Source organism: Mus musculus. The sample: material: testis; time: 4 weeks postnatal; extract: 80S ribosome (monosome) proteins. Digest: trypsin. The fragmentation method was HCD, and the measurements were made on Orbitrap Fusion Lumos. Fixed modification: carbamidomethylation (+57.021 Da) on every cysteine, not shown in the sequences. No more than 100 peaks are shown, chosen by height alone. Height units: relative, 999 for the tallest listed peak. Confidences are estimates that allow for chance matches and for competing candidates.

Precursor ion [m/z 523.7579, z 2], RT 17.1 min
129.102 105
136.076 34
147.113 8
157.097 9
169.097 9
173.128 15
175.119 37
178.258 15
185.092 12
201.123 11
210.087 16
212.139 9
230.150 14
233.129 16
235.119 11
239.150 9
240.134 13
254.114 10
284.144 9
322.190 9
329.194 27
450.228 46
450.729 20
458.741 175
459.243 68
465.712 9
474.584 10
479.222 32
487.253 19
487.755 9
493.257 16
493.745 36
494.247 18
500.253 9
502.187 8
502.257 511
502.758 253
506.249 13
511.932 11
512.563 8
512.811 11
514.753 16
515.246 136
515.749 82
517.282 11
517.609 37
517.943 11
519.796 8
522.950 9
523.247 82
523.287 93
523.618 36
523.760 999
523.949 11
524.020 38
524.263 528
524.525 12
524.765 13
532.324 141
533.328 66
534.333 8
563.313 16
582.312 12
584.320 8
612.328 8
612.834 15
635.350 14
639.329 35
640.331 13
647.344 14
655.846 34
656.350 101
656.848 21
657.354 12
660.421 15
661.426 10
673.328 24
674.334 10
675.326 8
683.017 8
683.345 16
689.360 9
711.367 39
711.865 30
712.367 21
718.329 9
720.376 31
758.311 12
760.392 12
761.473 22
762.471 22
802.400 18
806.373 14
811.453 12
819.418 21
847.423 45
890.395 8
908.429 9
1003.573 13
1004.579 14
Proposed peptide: (+43.01)-SPYGGGRPGR (prob. 90%)
Modified residues: carbamylation on the N-terminus
Precursor error: -3.9 ppm
Matched intensity: 51%
Backbone bonds with an ion: 5 of 9
Protein match: Small ribosomal subunit protein uS4 (Rps9, Q6ZWN5)
Species: Mus musculus
Precursor neutral mass: 1045.501 Da
Fragment annotation: precursor(2+) (523.760) | precursor(2+) isotope (524.263) | y9(2+) (458.741) | precursor-NH3(2+) (515.246) | y7 (656.350) | precursor-NH3(2+) isotope (515.749) | y9(2+) isotope (459.243) | y9-NH3(2+) (450.228) | y1 (175.119) | y7-NH3 (639.329) | imm Y (136.076) | y3 (329.194) | y8 (819.418) | y9-NH3(2+) isotope (450.729) | y8-NH3 (802.400) | precursor-H2O(2+) (514.753) | b2-H2O (210.087) | y7-NH3 isotope (640.331) | precursor(2+) 2nd isotope (524.765) | y6-NH3 (582.312) | y7 isotope (657.354) | b7 (718.329)